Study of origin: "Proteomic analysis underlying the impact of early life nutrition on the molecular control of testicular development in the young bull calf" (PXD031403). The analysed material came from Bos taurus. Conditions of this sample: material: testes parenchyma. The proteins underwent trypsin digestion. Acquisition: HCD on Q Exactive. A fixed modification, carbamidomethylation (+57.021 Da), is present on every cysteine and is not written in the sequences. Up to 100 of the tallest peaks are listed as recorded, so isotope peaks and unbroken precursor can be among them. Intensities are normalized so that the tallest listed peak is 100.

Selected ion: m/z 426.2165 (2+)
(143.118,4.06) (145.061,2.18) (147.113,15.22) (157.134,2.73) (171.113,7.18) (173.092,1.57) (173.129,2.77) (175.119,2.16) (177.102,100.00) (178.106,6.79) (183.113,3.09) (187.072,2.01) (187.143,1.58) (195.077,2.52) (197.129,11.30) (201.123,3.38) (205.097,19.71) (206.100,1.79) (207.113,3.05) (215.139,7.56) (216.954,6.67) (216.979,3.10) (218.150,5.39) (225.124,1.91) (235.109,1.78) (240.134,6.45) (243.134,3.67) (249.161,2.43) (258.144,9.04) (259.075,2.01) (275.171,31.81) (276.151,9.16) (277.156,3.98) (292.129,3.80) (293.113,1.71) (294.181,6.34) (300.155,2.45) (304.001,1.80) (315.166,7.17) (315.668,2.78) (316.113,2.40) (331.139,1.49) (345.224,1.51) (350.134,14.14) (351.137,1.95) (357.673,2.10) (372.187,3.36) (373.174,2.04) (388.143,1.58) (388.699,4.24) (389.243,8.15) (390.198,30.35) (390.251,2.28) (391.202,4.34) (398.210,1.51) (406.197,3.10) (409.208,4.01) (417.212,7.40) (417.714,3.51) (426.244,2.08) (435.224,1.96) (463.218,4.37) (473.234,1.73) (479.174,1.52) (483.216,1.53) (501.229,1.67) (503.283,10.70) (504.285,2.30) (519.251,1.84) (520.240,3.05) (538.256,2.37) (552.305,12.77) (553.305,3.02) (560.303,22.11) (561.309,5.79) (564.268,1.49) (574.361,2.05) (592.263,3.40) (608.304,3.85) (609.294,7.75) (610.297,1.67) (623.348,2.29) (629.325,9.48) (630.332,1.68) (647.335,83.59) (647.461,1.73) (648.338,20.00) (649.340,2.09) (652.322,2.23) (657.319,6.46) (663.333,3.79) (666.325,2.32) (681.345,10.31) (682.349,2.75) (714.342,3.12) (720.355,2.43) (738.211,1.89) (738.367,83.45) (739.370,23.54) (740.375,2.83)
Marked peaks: 177.102 a2, 647.335 y7, 275.171 y3, 390.198 y4, 560.303 y6, 648.338 y7 iso1, 205.097 b2, 147.113 y1, 503.283 y5, 629.325 y7-H2O, 258.144 y3-NH3, 417.212 prec-H2O^2, 171.113 int(GL), 315.166 y7-H2O^2, 178.106 a2 iso1, 561.309 y6 iso1, 218.150 y2, 391.202 y4 iso1, 388.699 y8-H2O^2, 143.118 int(GL-CO), 292.129 b3, 417.714 prec-H2O^2 iso1, 201.123 y2-NH3, 372.187 y4-H2O, 207.113 int(FS-CO), 315.668 y7-H2O^2 iso1, 504.285 y5 iso1, 145.061 int(SG), 649.340 y7 iso2, 373.174 y4-NH3, 206.100 b2 iso1, 235.109 int(FS), 630.332 y7-H2O iso1, 331.139 b4-H2O
Shortlist:
1. GFSGLDGAK (99%)
Share of listed intensity explained: 56%
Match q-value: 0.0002
Source protein: Collagen alpha-1(I) chain (COL1A1, P02453)
Taxon: Bos taurus